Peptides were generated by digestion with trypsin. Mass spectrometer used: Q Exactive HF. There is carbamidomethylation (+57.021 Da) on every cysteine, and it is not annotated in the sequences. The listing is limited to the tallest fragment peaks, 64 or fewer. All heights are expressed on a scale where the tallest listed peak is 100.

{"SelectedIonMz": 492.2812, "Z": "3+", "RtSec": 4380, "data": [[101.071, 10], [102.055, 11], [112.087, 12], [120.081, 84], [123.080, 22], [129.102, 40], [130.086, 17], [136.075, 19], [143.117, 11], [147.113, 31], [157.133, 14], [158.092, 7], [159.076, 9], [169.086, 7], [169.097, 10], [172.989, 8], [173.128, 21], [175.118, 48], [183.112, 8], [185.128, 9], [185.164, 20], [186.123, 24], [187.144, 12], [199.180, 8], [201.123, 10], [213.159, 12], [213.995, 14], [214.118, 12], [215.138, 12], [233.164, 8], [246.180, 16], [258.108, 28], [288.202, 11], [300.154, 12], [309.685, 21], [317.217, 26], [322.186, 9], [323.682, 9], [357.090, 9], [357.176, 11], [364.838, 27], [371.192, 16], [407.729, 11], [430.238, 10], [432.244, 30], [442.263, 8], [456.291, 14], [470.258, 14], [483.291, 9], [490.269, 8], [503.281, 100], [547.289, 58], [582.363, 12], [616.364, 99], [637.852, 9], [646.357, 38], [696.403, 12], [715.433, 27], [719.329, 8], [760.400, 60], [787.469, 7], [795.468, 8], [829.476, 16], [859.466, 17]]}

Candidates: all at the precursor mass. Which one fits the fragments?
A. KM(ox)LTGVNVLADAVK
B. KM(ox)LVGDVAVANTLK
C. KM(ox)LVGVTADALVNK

Candidate A: KM(ox)LTGVNVLADAVK.

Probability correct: 0.99
Peak annotations: 147.113 y1+, 246.180 y2+, 317.217 y3+, 432.244 y4+, 503.281 y5+, 616.364 y6+, 715.433 y7+, 829.476 y8+, 490.269 b4+, 547.289 b5+, 646.357 b6+, 323.682 b6++, 760.400 b7+, 859.466 b8+, 430.238 b8++, 129.102 y1-H2O+, 130.086 y1-NH3+, 483.291 b5-CH4SO+, 582.363 b6-CH4SO+, 696.403 b7-CH4SO+, 795.468 b8-CH4SO+, 157.133 internal-LA-CO, 159.076 internal-TG, 185.128 internal-LA, 185.164 internal-VL-CO, 186.123 internal-VN-CO, 187.144 internal-LT-CO, 213.159 internal-VL, 214.118 internal-VN, 215.138 internal-LT, 258.108 internal-ADA, 300.154 internal-LAD, 357.176 internal-ADAV, 371.192 internal-LADA